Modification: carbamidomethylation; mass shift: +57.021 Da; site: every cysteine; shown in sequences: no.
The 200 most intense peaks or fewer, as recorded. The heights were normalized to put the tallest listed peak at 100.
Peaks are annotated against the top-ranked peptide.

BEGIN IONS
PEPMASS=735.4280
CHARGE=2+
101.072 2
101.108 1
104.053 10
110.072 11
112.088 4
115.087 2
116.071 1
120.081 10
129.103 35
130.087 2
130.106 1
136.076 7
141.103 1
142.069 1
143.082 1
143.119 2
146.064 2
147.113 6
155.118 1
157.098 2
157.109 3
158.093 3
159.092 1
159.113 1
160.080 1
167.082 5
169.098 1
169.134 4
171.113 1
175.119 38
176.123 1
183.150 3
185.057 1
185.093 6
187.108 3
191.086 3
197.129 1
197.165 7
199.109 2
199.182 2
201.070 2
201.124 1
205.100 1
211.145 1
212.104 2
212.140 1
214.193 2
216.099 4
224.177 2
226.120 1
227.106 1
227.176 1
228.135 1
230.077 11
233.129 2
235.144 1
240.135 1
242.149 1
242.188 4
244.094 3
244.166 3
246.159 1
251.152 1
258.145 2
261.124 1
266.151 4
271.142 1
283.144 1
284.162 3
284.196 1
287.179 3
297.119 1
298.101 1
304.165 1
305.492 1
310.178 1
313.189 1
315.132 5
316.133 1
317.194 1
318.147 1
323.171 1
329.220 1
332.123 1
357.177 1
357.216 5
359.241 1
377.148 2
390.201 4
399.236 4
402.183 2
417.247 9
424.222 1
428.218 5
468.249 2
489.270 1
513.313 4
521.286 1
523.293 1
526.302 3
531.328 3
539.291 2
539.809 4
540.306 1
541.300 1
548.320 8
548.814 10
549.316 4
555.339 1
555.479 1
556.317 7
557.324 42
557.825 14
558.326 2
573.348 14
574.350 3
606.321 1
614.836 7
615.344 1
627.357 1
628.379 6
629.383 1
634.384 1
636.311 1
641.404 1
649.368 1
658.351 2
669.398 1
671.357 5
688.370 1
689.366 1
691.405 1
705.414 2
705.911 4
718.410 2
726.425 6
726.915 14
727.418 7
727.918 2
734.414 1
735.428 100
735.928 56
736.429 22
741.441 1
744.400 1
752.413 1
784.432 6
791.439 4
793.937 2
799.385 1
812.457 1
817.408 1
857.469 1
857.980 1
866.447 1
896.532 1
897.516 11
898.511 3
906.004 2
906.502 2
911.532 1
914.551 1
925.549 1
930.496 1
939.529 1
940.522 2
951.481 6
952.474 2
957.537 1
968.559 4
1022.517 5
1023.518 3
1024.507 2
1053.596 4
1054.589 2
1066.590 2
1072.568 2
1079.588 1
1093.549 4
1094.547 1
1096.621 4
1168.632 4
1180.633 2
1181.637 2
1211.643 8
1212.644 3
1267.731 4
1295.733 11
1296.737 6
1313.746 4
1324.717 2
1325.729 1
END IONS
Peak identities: 101.07 immonium Q | 101.11 a(1) | 112.09 immonium R-NH3 | 157.11 y(1)-H2O | 158.09 y(1)-NH3 | 175.12 y(1) | 176.12 y(1) isotope | 199.18 int(LL-CO) | 214.19 a(2) | 216.10 int(DQ-CO) | 224.18 b(2)-H2O | 227.18 int(LL) | 242.19 b(2) | 244.09 int(DQ) | 304.17 y(2) | 313.19 int(QAL) | 315.13 int(DQA) | 316.13 int(DQA) isotope | 329.22 a(3) | 357.18 int(IDQ) | 357.22 b(3) | 399.24 y(3)-H2O | 417.25 y(3) | 428.22 int(IDQA) | 468.25 b(4)-NH3 | 539.29 b(5)-NH3 | 548.32 y(9)-H2O++ | 548.81 y(9)-NH3++ | 549.32 y(9)-NH3++ isotope | 555.34 y(4)-H2O | 556.32 b(5) | 557.32 y(9)++ | 557.83 y(9)++ isotope | 558.33 y(9)++ 2nd isotope | 573.35 y(4) | 574.35 y(4) isotope | 606.32 y(10)-NH3++ | 614.84 y(10)++ | 641.40 a(6) | 669.40 b(6) | 671.36 y(5)-NH3 | 688.37 y(5) | 726.43 precursor-H2O++ | 726.92 precursor-NH3++ | 727.42 precursor-NH3++ isotope | 727.92 precursor-NH3++ 2nd isotope | 735.43 precursor++ | 735.93 precursor++ isotope | 736.43 precursor++ 2nd isotope | 784.43 y(6)-NH3 | 896.53 y(7)-H2O | 897.52 b(8) | 914.55 y(7) | 968.56 y(8)-NH3 | 1053.60 b(9) | 1096.62 y(9)-NH3 | 1211.64 y(10)-NH3 | 1212.64 y(10)-NH3 isotope | 1295.73 b(11) | 1296.74 b(11) isotope | 1324.72 y(11)-NH3 | 1325.73 y(11)-NH3 isotope
Peptide call: KIDQALLDRLER (confidence 99%)
Error: +3.6 ppm
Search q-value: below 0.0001

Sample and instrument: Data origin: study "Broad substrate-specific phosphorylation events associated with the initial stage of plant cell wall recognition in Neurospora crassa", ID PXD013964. Taxonomy: Neurospora crassa. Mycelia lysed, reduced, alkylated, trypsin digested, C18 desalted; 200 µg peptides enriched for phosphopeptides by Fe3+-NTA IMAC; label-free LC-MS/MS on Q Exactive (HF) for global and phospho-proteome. Sample details: strain: FGSC 2489; genotype: wild type; medium: Vogel's salts, pre-grown on 2% sucrose; treatment: D-galacturonic acid + L-rhamnose; dose: 1 mM each; time: 2 minute. Digested with trypsin.